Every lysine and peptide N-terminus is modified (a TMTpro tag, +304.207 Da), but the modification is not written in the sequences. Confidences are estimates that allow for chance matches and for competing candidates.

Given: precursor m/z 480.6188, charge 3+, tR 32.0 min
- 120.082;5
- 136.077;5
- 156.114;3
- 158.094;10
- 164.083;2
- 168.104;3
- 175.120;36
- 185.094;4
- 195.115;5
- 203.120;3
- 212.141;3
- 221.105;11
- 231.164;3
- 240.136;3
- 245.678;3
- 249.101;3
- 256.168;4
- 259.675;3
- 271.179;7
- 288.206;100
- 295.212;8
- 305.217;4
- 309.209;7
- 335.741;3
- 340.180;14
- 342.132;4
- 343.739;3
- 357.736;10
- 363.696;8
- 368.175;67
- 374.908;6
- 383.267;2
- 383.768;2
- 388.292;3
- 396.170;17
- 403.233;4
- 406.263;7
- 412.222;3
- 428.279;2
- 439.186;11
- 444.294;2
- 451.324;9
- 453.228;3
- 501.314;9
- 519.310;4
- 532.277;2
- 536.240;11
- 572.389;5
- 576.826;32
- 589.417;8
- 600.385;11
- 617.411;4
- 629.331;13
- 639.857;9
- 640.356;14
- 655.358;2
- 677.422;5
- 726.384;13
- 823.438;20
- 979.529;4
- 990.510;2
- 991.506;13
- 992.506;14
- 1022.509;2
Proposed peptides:
1) RGVPPPEDLR: 0.99
Elemental formula: C57[13C]7H107N17[15N]2O18 | Theoretical neutral mass: 1438.8217 Da | Mass error: +8.9 ppm | Matched intensity: 57% | Protein: Pleckstrin homology domain-containing family A member 6 (Plekha6, Q7TQG1) | Residues: 326-335 | Measured neutral mass: 1438.835 Da | Residues whose order the peaks leave open: none
Peak labels:
  175.120 y1
  288.206 y2
  403.233 y3
  532.277 y4
  629.331 y5
  726.384 y6
  363.696 y6 2+
  823.438 y7
  412.222 y7 2+
  979.529 y9
  231.164 b1 2+
  259.675 b2 2+
  617.411 b3
  309.209 b3 2+
  357.736 b4 2+
  406.263 b5 2+
  519.310 b7 2+
  576.826 b8 2+
  158.094 y1-NH3
  271.179 y2-NH3
  501.314 b2-NH3
  600.385 b3-NH3
  589.417 a3
  195.115 internal PP
  342.132 internal PED
  439.186 internal PPED
  536.240 internal PPPED
  305.217 cleaved tag

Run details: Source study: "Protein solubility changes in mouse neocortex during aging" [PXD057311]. This one is from Mus musculus. Conditions of this sample: run type: fraction series; material: neocortex; fraction: basic pH fraction 42. The digest was prepared with trypsin. The mass spectrometer used was Orbitrap Exploris 480, with HCD as the fragmentation method.